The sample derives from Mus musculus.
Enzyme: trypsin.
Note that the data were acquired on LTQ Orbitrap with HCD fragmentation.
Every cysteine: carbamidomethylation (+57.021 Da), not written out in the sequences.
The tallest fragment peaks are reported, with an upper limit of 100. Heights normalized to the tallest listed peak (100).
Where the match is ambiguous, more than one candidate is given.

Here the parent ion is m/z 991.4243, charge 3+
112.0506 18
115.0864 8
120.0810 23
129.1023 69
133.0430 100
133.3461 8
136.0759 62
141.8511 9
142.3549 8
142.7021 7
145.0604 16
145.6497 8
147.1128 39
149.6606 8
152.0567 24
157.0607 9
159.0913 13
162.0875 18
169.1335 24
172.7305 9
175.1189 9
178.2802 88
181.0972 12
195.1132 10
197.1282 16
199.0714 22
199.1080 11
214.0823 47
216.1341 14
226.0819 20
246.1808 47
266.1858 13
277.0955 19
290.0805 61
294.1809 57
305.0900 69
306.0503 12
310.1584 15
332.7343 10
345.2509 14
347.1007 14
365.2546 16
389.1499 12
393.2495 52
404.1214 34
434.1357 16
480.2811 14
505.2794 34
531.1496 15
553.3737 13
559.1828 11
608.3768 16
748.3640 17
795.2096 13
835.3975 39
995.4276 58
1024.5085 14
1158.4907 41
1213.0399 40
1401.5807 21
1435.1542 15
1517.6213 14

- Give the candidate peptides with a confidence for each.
  SGCENPPVVSKDWDNEYCSNECVVK [confident]

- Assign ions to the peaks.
  133.04 = immonium C(cam), 305.09 = b3, 129.10 = y1-H2O, 136.08 = immonium Y, 995.43 = y8, 294.18 = int(PPV), 393.25 = int(PPVV), 246.18 = y2, 1158.49 = y9, 1213.04 = y20++, 147.11 = y1, 835.40 = y7, 404.12 = int(CEN), 505.28 = y4, 1401.58 = y11, 277.10 = a3, 748.36 = y6, 608.38 = int(PPVVSK), 145.06 = b2, 434.14 = b4, 531.15 = b5-NH3, 480.28 = int(PPVVS), 347.10 = int(GCE), 345.25 = y3, 159.09 = immonium W, 389.15 = int(ECV)